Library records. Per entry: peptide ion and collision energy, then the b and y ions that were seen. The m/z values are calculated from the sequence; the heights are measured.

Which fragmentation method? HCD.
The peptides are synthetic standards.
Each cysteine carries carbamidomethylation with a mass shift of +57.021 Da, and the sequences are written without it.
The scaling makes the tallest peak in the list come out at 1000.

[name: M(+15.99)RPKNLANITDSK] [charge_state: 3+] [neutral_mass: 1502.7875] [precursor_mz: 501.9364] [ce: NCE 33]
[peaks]
147.113[406] [y1] 234.145[1000] [y2] 265.149[42] [b4 2+] 304.144[106] [b2] 322.171[142] [b5 2+] 349.172[140] [y3] 378.713[147] [b6 2+] 414.231[121] [b7 2+] 450.219[482] [y4] 471.253[118] [b8 2+]
527.795[74] [b9 2+] 529.292[179] [b4] 563.304[257] [y5] 578.319[53] [b10 2+] 635.832[273] [b11 2+] 643.334[257] [b5] 677.346[649] [y6] 679.348[85] [b12 2+] 748.384[509] [y7] 756.419[71] [b6]
827.456[119] [b7] 861.468[115] [y8]

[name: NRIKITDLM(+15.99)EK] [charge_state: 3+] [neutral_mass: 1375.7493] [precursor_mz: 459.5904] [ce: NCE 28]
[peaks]
147.113[150] [y1] 256.669[47] [b4 2+] 271.151[155] [b2] 276.155[62] [y2] 313.211[492] [b5 2+] 363.735[94] [b6 2+] 376.678[90] [y6 2+] 384.235[204] [b3] 421.248[197] [b7 2+] 423.191[109] [y3]
433.220[27] [y7 2+] 477.790[82] [b8 2+] 497.268[15] [y8 2+] 512.330[1000] [b4] 536.275[303] [y4] 551.308[46] [b9 2+] 553.810[21] [y9 2+] 615.829[95] [b10 2+] 651.302[432] [y5] 726.462[18] [b6]
752.349[832] [y6] 841.489[36] [b7] 865.434[112] [y7] 954.573[15] [b8]

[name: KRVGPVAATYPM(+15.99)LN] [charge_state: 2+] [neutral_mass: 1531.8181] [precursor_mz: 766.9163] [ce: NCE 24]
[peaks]
133.061[45] [y1] 246.145[80] [y2] 285.203[35] [b2] 384.272[29] [b3] 393.180[27] [y3] 490.233[860] [y4] 522.303[48] [b10 2+] 570.830[96] [b11 2+] 637.414[68] [b6] 644.348[521] [b12 2+]
653.296[159] [y5] 700.890[1000] [b13 2+] 702.869[34] [y13 2+] 708.452[79] [b7] 754.344[31] [y6] 779.489[116] [b8] 880.536[118] [b9] 896.418[32] [y8] 1043.600[877] [b10] 1287.688[56] [b12]

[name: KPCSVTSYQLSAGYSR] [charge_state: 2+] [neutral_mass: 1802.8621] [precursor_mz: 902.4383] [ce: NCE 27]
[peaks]
226.155[276] [b2] 482.236[196] [y4] 553.273[153] [y5] 572.286[329] [b5] 640.305[254] [y6] 753.389[144] [y7] 838.391[1000] [y15 2+] 881.448[339] [y8] 1044.511[171] [y9] 1131.543[337] [y10]
1232.591[790] [y11] 1251.604[146] [b11] 1331.659[140] [y12] 1418.691[451] [y13] 1578.722[543] [y14] 1675.774[259] [y15]

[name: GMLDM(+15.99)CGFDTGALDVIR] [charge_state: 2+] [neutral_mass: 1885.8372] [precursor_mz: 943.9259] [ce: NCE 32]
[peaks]
175.119[322] [y1] 189.069[236] [b2] 288.203[221] [y2] 387.271[371] [y3] 502.298[226] [y4] 615.382[288] [y5] 743.441[421] [y7] 844.489[747] [y8] 959.516[815] [y9] 1106.584[440] [y10]
1163.605[1000] [y11] 1323.636[812] [y12] 1585.698[168] [y14]

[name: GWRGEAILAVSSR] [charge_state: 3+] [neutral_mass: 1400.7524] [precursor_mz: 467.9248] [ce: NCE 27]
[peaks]
175.119[81] [y1] 224.629[25] [y4 2+] 229.119[87] [b4 2+] 260.148[9] [y5 2+] 262.151[40] [y2] 316.690[69] [y6 2+] 329.159[26] [b6 2+] 349.183[416] [y3] 385.701[57] [b7 2+] 442.243[43] [b8 2+]
448.251[675] [y4] 477.761[37] [b9 2+] 519.289[1000] [y5] 586.273[73] [b5] 632.373[468] [y6] 657.310[442] [b6] 770.394[788] [b7] 883.478[146] [b8] 954.516[109] [b9]

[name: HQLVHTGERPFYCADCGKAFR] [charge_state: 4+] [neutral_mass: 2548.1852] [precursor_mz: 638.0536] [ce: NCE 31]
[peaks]
175.119[373] [y1] 266.125[1000] [b2] 289.674[80] [y5 2+] 308.172[222] [b5 2+] 322.187[141] [y2] 369.689[708] [y6 2+] 379.209[339] [b3] 393.224[470] [y3] 427.203[176] [y7 2+] 478.277[305] [b4]
529.778[107] [b9 2+] 542.593[173] [b13 3+] 542.737[100] [y9 2+] 578.341[578] [y5] 604.614[304] [b15 3+] 645.626[111] [y16 3+] 651.839[104] [b11 2+] 691.312[851] [y17 3+] 724.335[430] [y18 3+] 733.370[277] [b12 2+]
738.372[466] [y6] 762.030[613] [y19 3+] 804.716[375] [y20 3+] 813.386[214] [b13 2+] 848.904[200] [b14 2+] 853.398[429] [y7] 906.418[573] [b15 2+] 917.412[374] [y15 2+] 924.436[147] [y8] 967.935[624] [y16 2+]
1036.465[245] [y17 2+]

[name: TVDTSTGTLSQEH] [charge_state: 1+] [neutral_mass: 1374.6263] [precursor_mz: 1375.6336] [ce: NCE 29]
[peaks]
156.077[202] [y1] 285.119[162] [y2] 413.178[166] [y3] 500.210[1000] [y4] 613.294[424] [y5] 714.342[218] [y6] 763.347[122] [b8] 771.363[465] [y7] 872.411[396] [y8] 876.431[93] [b9]
959.443[225] [y9] 1060.491[500] [y10] 1175.517[324] [y11] 1220.564[235] [b12]